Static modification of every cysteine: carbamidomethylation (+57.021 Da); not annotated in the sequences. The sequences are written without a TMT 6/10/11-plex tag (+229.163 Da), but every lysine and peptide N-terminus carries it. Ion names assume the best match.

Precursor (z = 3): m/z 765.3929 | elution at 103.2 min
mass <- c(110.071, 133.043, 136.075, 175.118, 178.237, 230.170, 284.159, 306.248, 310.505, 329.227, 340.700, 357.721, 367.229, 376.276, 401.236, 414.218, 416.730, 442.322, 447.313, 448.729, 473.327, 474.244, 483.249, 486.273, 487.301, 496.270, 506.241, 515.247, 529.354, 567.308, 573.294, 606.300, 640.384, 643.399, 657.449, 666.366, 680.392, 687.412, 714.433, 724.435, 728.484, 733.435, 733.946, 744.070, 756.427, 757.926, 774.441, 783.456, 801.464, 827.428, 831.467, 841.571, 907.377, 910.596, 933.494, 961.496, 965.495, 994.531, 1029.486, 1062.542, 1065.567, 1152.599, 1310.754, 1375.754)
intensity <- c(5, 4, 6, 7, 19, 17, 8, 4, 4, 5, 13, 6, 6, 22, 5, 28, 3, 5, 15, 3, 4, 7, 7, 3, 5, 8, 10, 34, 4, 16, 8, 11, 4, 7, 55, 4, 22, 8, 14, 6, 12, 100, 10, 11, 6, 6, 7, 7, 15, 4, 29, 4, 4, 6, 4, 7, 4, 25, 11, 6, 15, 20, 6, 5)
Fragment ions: y1 +R at 175.118 | y4 +QAL at 487.301 | y6 +SI at 687.412 | y7 +S at 774.441 | y8 +G at 831.467 | y9 +Y at 994.531 | y10 +A at 1065.567 | y11 +S at 1152.599 | b1 +H at 367.229 | b2 +E at 496.270 | b3 +A at 567.308 | b3(2+) at 284.159 | b4 +L at 680.392 | b4(2+) at 340.700 | b5 +M(ox) at 827.428 | b5(2+) at 414.218 | b7 +SD at 1029.486 | b7(2+) at 515.247 | b6-H2O(2+) at 448.729 | b7-H2O(2+) at 506.241 | b9-H2O(2+) at 606.300 | immonium H at 110.071 | immonium Y at 136.075 | cleaved tag at 230.170
Assignment: HEALM(ox)SDLSAYGSSIQALR
Match probability: 0.99
PTMs: oxidation on M5
Chemical formula: C95[13C]4H161N26[15N]O33S
Theoretical neutral mass: 2293.1575 Da
Matched intensity: 43%
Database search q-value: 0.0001
Protein's organism: Felis catus
Measured neutral mass: 2293.157 Da
Order not fixed by the main ion series: S6-D7, S14-I15, Q16-L18

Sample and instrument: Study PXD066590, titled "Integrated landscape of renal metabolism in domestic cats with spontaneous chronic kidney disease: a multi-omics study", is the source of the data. Organism of origin: Felis catus. Sample conditions: material: kidney medulla. Digestion protease: trypsin. Instrument for these spectra: Orbitrap Fusion Lumos.